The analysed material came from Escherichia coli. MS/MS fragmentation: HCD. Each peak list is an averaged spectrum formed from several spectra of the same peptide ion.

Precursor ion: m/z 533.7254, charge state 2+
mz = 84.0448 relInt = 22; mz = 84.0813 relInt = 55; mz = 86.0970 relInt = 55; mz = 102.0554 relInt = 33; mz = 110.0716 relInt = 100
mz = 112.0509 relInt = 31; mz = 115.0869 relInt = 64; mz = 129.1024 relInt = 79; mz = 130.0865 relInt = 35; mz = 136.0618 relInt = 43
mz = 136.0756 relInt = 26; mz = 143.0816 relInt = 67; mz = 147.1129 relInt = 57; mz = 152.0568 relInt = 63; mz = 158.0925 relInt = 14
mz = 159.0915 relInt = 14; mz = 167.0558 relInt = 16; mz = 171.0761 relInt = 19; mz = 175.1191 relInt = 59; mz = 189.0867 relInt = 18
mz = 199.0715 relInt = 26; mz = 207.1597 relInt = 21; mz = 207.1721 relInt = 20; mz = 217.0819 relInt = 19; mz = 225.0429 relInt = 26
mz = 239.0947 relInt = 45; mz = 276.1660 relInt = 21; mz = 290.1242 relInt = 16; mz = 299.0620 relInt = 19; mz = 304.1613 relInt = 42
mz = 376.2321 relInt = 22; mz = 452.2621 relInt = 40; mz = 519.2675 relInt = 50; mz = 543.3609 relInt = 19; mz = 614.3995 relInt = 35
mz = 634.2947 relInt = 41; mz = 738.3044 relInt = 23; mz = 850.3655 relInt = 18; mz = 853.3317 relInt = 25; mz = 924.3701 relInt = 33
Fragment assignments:
- 175.1191: y1
- 519.2675: y4
- 634.2947: y5
- 102.0554: a1
- 199.0715: b2-H2O
- 84.0448: imm(E-H2O)
- 276.1660: y2
- 217.0819: b2
- 850.3655: y7
- 189.0867: a2
- 159.0915: imm(W)
- 158.0925: y1-NH3
Proposed sequence: ESSEDGWTR
ID confidence: near certain
Mods: none | Chemical formula: C43H63N13O19 | Intensity explained: 24%